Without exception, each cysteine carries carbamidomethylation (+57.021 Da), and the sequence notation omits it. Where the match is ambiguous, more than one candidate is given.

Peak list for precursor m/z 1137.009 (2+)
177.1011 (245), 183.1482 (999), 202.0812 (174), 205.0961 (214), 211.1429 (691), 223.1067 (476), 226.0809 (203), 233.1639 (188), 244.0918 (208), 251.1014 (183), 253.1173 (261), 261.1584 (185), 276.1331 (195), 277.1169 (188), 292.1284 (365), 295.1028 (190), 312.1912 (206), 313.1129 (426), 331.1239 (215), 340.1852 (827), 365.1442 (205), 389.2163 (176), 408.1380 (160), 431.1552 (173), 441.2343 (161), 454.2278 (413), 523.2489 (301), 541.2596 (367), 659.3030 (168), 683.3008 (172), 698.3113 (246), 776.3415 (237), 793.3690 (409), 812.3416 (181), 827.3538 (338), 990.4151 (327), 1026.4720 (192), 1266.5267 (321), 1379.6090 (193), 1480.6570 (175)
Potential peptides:
* GFSYKDEYFELTPIENSYA (99%)
PTMs: none
Molecular formula: C106H145N21O35
Calculated monoisotopic mass: 2272.0212 Da
Matched intensity: 55%
Backbone bonds with an ion: 9 of 18
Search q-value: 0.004
Organism: Flavobacterium johnsoniae
What each peak is: a2 = 177.10; b2 = 205.10; y2 = 253.12; b3 = 292.13; LTP internal = 312.19; ENS-H2O internal = 313.11; ENS internal = 331.12; PIE internal = 340.19; NSY internal = 365.14; DEY internal = 408.14; ELTP internal = 441.23; PIEN internal = 454.23; PIENS internal = 541.26; b6 = 698.31; y7-NH3 = 776.34; y7 = 793.37; b7 = 827.35; b8 = 990.42; b10 = 1266.53; b11 = 1379.61; b12 = 1480.66

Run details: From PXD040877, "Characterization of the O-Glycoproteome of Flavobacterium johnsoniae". The material is from Flavobacterium johnsoniae UW101. Sample details: strain: UW101; material: soluble fraction; extract: SDS-PAGE gel bands, trypsin digest. Proteins were cut into peptides with trypsin. Acquisition was done on Orbitrap Fusion Lumos.